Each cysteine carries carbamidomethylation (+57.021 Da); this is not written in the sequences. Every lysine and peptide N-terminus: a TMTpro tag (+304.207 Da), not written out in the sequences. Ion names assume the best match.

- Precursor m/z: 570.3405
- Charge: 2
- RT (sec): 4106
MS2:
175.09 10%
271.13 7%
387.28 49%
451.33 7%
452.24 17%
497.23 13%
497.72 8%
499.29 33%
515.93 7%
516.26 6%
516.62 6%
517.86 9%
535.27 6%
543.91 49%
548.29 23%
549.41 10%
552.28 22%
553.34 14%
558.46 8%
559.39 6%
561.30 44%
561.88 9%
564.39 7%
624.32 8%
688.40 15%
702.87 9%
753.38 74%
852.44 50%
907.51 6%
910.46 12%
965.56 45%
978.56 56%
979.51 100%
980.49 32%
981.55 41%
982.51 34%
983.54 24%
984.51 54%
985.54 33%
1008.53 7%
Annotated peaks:
y1	175.09
y3	387.28
y4	516.26
y6	688.40
b1	452.24
b2	553.34
b3	624.32
b4	753.38
b5	852.44
b6	965.56
y2-NH3	271.13
y4-NH3	499.29
b2-H2O	535.27
precursor-H2O²⁺	561.30
Rank 1: FTAEVLR, confident, 99%
Modifications: only the fixed ones | Monoisotopic mass: 1138.6671 Da | Mass error: -0.6 ppm | Bond coverage: 6 of 6 | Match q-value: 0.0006 | From protein: Desferrioxamine E biosynthesis protein DesD, Siderophore synthetase superfamily, group C, Siderophore synthetase component, ligase (KY5_2924, A0A291Q8I5) | Protein positions: 59-65 | Taxon: Streptomyces formicae | Precursor neutral mass: 1138.666 Da

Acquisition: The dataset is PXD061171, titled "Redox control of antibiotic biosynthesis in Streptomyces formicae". Organism: Streptomyces formicae. Experimental condition: material: whole-cell biomass; medium: SFM agar; time: 5 days growth. Protease used: trypsin. The instrument was Orbitrap Eclipse, and the fragmentation method was CID. MS2 resolution: low (0.5 m/z tolerance).